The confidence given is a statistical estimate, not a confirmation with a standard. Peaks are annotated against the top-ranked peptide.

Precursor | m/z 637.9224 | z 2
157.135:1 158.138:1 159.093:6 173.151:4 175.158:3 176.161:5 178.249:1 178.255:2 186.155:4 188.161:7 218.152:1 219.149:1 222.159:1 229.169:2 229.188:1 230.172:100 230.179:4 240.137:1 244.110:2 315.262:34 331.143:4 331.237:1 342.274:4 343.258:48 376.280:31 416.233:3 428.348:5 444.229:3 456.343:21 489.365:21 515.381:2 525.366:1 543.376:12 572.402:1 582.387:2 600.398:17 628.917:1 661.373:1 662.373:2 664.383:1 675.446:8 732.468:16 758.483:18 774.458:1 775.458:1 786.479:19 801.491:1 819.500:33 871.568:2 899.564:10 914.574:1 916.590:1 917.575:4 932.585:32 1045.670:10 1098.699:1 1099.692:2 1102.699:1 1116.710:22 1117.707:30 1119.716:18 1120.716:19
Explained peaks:
230.172,intact tag
343.258,b1
315.262,a1
819.500,y5
932.585,y6
376.280,y1
456.343,b2
489.365,y2
786.479,b5
758.483,a5
600.398,b4
732.468,y4
543.376,b3
899.564,b6
675.446,y3
159.093,imm. W
428.348,a2
331.143,SGW internal
444.229,ISGW internal
871.568,a6
582.387,b4-H2O
515.381,a3
244.110,GW internal
914.574,y6-H2O
525.366,b3-H2O
801.491,y5-H2O
572.402,a4
628.917,precursor-H2O^2
Peptide candidates: {"[+229.1629]-IISGWLK[+229.1629]": 0.99}
Mods: a TMT 6/10/11-plex tag on the N-terminus and a TMT 6/10/11-plex tag on K7
Calculated mass: 1273.8164 Da
Matched intensity: 73%
Backbone bonds with an ion: 6 of 6
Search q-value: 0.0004
Source protein: FAD linked oxidase domain protein (Dhaf_4383, B8FVI6)
Precursor neutral mass: 1273.830 Da
Order not shown by the fragments: none

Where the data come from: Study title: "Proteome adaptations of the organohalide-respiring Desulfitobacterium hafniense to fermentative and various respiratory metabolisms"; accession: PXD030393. Sample from Desulfitobacterium hafniense DCB-2. Protease for the digest: trypsin. Instrument: Orbitrap Fusion Lumos (fragmentation by HCD).